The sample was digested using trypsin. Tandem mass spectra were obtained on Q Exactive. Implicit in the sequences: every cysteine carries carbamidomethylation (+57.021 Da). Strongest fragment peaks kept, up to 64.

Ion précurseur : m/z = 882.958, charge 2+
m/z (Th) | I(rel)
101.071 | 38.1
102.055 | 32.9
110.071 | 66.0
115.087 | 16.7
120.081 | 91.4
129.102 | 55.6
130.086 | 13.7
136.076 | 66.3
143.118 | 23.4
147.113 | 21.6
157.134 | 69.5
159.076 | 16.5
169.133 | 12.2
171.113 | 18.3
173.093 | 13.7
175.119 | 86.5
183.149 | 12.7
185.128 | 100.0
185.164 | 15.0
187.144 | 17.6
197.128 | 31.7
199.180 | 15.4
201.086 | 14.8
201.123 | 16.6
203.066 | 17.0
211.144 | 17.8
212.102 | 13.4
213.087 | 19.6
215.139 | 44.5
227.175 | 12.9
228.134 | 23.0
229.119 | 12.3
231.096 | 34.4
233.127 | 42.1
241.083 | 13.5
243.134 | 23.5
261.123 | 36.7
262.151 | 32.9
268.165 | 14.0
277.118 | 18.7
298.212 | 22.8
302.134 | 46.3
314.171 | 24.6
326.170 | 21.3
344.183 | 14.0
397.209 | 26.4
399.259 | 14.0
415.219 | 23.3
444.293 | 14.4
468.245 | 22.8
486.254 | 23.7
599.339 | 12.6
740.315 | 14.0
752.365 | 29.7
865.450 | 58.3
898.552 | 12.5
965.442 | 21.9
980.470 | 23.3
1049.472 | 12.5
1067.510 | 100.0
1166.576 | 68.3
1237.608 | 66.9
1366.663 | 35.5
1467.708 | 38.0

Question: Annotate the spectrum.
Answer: 185.13: b2, 1067.51: y9, 175.12: y1, 157.13: a2, 1166.58: y10, 1237.61: y11, 136.08: immonium Y, 865.45: y7, 302.13: int(TEA), 215.14: int(IT), 1467.71: y13, 1366.66: y12, 231.10: int(TE), 102.06: immonium E, 262.15: y2, 197.13: int(IT-H2O), 752.37: y6, 143.12: int(AV-CO), 980.47: y8, 415.22: int(AITE), 228.13: int(LN), 298.21: b3, 326.17: int(ITE-H2O), 213.09: int(TE-H2O), 171.11: int(AV), 187.14: int(IT-CO), 203.07: int(SD), 201.12: int(DL-CO), 201.09: int(EA), 399.26: b4, 344.18: int(ITE), 173.09: int(EA-CO), 599.34: b6, 229.12: int(DL)

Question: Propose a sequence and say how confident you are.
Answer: IAITEAVSDLNNYVSR
Probability: 99%
Close rivals: nothing close

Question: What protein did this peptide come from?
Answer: DNA repair protein RecN (recN, A0ABR4RLJ5), residues 272 to 287.